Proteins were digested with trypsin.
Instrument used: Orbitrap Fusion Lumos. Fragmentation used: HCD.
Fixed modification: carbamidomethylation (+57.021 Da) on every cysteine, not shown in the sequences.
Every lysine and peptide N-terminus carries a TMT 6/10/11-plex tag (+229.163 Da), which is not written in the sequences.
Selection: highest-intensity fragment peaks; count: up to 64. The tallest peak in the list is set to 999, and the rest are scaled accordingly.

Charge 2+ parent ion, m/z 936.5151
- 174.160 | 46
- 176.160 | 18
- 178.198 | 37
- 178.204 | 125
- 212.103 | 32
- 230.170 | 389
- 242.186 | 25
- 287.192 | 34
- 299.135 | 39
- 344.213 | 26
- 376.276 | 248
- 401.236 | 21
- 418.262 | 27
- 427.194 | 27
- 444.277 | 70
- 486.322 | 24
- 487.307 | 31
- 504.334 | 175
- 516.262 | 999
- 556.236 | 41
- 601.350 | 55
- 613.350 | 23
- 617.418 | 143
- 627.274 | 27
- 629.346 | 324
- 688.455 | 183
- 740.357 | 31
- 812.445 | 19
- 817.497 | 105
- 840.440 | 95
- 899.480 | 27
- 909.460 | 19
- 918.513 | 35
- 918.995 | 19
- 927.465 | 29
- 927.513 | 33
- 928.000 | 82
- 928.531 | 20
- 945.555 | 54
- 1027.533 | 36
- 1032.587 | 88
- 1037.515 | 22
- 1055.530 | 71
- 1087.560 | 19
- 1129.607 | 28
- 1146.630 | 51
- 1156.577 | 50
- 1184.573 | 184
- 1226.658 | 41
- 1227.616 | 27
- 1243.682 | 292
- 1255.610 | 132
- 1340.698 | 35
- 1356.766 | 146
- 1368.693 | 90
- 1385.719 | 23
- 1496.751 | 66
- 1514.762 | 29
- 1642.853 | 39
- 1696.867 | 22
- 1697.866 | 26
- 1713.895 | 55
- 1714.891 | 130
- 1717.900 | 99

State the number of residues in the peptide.
14 residues.

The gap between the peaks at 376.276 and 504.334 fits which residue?
Peak-to-peak difference 128.058; matches glutamine (Q), residue mass 128.059.

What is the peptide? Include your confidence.
GGGDLPNSQEALQK
Reliability: firm, 99%
Next best: -

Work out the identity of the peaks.
516.262  b4
230.170  tag ion
629.346  b5
1243.682  y9
376.276  y1
1184.573  b10
688.455  y4
504.334  y2
1356.766  y10
617.418  y3
1255.610  b11
817.497  y5
840.440  b7
1368.693  b12
1032.587  y7
928.000  p-17(2+)
1055.530  b9
1496.751  b13
601.350  a5
945.555  y6
1146.630  y8
1156.577  a10
556.236  internal PNSQE
1226.658  y9-17
299.135  internal PNS
1027.533  a9
1340.698  a12
287.192  b1
927.513  p-18(2+)
212.103  internal PN
487.307  y2-17
927.465  b8
1129.607  y8-17
1227.616  a11
899.480  a8
627.274  internal PNSQEA
427.194  internal PNSQ
344.213  b2
486.322  y2-18
1037.515  b9-18
401.236  b3
928.531  y6-17
909.460  b8-18
812.445  a7